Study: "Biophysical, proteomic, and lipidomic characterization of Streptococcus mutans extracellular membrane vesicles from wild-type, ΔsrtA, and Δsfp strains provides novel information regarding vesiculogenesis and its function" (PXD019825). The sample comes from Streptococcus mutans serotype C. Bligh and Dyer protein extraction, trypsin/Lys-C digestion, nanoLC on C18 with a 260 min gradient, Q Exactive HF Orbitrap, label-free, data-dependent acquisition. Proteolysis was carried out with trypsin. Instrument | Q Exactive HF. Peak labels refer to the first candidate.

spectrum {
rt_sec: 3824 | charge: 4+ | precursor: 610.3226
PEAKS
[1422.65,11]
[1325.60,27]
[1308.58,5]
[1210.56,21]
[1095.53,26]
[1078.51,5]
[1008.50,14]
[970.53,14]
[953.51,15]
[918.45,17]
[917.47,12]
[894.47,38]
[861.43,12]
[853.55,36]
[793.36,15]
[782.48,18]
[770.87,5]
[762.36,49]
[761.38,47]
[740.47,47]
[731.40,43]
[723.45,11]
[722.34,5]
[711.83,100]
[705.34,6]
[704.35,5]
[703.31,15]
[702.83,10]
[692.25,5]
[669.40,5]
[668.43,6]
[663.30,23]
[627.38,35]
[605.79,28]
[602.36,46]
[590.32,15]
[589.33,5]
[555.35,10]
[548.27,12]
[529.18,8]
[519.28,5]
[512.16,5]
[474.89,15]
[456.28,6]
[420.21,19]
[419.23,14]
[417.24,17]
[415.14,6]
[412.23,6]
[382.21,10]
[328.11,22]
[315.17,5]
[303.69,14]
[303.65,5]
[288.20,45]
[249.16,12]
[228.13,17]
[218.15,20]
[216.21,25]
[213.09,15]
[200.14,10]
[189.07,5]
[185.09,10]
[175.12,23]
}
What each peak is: 175.12 y1, 288.20 y2, 417.24 y3, 602.36 y5, 731.40 y6, 894.47 y7, 1008.50 y8, 1095.53 y9, 548.27 y9(2+), 1210.56 y10, 605.79 y10(2+), 1325.60 y11, 663.30 y11(2+), 1422.65 y12, 711.83 y12(2+), 474.89 y12(3+), 793.36 y13(2+), 627.38 b6, 740.47 b7, 853.55 b8, 1078.51 y9-NH3, 1308.58 y11-NH3, 702.83 y12-H2O(2+), 703.31 y12-NH3(2+), 723.45 b7-NH3, 185.09 internal-PD-CO, 200.14 internal-NI-CO, 213.09 internal-PD, 228.13 internal-NI, 315.17 internal-EGK, 328.11 internal-PDD, 415.14 internal-PDDS, 692.25 internal-PDDSNY
Shortlist:
#1 VKNITAILYPDDSNYEGKELR | 0.90
Molecular formula: C108H172N28O36; Taxon: Streptococcus mutans; Precursor neutral mass: 2437.261 Da; Order not shown by the fragments: V1-A6, G17-K18
Probable second peptide in the scan: VDKIVLNMGVGDAVSNAK/3 at m/z 610.66, with 218.15 y2, 419.23 y4, 456.28 b4, 555.35 b5, 589.33 y6, 668.43 b6, 761.38 y8, 782.48 b7, 917.47 y10, 970.53 b9